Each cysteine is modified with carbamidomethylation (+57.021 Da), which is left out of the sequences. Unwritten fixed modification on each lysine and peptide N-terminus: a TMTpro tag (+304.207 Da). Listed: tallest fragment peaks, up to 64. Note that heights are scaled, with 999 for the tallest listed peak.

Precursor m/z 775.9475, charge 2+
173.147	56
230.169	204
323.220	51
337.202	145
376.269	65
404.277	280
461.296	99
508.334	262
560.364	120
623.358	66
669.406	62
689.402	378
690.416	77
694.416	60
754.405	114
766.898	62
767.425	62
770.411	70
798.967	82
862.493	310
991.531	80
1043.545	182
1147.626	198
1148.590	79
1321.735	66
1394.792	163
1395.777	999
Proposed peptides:
* VGVEPAADGK	99%
Formula: C56[13C]14H117N13[15N]4O21
Bonds covered: 7 of 9
Neutral mass: 1549.880 Da
Annotated peaks: b1 = 404.277; b2 = 461.296; y2 = 508.334; b3 = 560.364; y3 = 623.358; b4 = 689.402; y4 = 694.416; prec-NH3++ = 767.425; y6 = 862.493; y7 = 991.531; b8 = 1043.545; y9 = 1147.626

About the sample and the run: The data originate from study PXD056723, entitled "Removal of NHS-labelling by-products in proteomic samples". Organisms in this study: Homo sapiens and Bos taurus. Sample details: strain: Expi293; material: cell line tryptic peptides; treatment: Tris quench. Digestion of the proteins employed trypsin. The spectra come from Orbitrap Ascend, and fragmentation was by HCD.